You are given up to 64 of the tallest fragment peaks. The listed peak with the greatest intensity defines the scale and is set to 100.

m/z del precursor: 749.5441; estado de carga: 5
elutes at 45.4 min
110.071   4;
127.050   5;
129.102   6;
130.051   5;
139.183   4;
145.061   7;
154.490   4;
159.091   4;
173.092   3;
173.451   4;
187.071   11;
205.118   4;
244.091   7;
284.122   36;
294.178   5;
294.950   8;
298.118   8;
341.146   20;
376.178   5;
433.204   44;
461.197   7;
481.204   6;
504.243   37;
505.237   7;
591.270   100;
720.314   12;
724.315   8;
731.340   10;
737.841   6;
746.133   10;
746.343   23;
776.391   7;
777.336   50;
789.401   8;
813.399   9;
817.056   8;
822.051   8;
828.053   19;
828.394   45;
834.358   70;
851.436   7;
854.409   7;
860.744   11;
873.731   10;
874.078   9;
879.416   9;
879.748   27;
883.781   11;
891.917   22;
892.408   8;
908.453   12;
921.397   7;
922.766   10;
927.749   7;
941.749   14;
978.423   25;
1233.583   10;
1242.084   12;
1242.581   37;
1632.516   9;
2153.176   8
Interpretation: LWTIHELLQDSKPDKDM(ox)EASEPGEGSGGESAGGGDK (high, 90%)
Monoisotopic mass: 3742.6904 Da
Error: -1.7 ppm
Bonds covered: 12 of 35
Protein: Coiled-coil domain-containing protein 107 (CCDC107, Q8WV48)
Neutral mass: 3742.684 Da
Order not shown by the fragments: L1-E21, G33-K36
Ion assignments: {"y7": 591.270, "y10": 834.358, "y9": 777.336, "b21^3": 828.394, "y5": 433.204, "y6": 504.243, "internal-EPG": 284.122, "b23^3": 879.748, "y12": 978.423, "internal-PGEG": 341.146, "b21^2": 1242.084, "y8": 720.314, "internal-GE": 187.071, "b22^3": 860.744, "b24^3": 922.766, "prec-NH3^5": 746.133, "b21-NH3^2": 1233.583, "y11": 921.397, "internal-GS": 145.061, "internal-QD": 244.091, "y11^2": 461.197, "y12-NH3^2": 481.204, "y1-H2O": 129.102, "y4": 376.178, "internal-GS-H2O": 127.050, "imm W": 159.091, "imm H": 110.071}

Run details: The sample was taken from Homo sapiens. Enzymatic digestion was performed using trypsin. Spectra were acquired by HCD fragmentation.